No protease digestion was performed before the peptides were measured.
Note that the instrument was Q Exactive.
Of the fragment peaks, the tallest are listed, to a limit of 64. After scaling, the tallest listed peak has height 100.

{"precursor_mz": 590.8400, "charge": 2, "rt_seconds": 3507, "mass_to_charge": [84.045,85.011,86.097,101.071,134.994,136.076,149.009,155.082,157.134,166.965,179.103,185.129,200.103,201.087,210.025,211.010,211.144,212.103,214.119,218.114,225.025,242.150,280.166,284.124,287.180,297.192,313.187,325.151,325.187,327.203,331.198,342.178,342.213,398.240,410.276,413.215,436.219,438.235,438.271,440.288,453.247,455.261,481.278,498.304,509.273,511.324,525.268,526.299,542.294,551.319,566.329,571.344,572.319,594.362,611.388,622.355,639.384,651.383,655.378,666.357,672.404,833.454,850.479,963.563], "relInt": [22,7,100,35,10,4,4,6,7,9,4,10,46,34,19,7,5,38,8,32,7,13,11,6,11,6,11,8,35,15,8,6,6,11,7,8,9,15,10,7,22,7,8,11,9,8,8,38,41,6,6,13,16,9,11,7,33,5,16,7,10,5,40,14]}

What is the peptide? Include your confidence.
IAQGGVLPNIQA
Est. probability: 99%

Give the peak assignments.
84.045: imm(Q-NH3)
86.097: imm(L/I)
101.071: imm(Q)
157.134: a2
185.129: b2
200.103: y2-H2O
201.087: y2-NH3
211.144: int LP
212.103: int PN
214.119: int GGV
218.114: y2
242.150: int IQ
313.187: b3
325.187: int LPN
327.203: int GGVL
331.198: y3
342.178: int QGGV
438.271: int LPNI
453.247: int PNIQ
498.304: a6
509.273: b6-NH3
525.268: y5-NH3
526.299: b6
542.294: y5
611.388: a7
622.355: b7-NH3
639.384: b7
655.378: y6
833.454: b9-NH3
850.479: b9
963.563: b10

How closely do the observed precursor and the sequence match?
Using the theoretical m/z of 590.8379, one obtains an error of +3.6 ppm.

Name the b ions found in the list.
b2, b3, b6, b7, b9 and b10.

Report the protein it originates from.
Histone H2A (GEV33_000028, A0A8J6HPY9), residues 102 to 113; the same sequence is also encoded elsewhere (other genes: 1).

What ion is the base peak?
It is imm(L/I) at m/z 86.097: the immonium ion of leucine or isoleucine.